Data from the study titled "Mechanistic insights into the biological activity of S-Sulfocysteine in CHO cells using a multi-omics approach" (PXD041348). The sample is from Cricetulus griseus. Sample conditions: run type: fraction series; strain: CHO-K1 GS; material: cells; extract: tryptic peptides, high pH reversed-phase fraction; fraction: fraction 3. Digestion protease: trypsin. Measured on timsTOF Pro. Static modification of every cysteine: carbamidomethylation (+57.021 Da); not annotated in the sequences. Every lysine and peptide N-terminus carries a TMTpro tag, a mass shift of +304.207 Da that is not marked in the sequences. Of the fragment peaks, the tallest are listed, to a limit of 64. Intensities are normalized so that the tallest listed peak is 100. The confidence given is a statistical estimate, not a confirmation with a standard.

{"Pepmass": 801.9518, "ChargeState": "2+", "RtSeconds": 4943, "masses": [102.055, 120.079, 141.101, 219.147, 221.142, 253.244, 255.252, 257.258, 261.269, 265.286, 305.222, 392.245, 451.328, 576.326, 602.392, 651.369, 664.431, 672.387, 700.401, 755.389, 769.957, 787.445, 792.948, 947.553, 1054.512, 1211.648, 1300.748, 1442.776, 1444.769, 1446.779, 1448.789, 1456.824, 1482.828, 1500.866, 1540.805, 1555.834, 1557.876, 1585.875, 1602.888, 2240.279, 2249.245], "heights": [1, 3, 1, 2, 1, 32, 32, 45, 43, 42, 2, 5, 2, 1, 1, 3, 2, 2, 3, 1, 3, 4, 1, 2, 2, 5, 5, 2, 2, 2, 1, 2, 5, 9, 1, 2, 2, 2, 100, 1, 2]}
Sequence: SPSSFENVK
How sure: 0.25
Ion assignments: 102.06 = imm. E, 120.08 = imm. F, 392.25 = b1, 451.33 = y1, 576.33 = b3, 664.43 = y3, 792.95 = precursor-H2O++, 1211.65 = y8, 1602.89 = precursor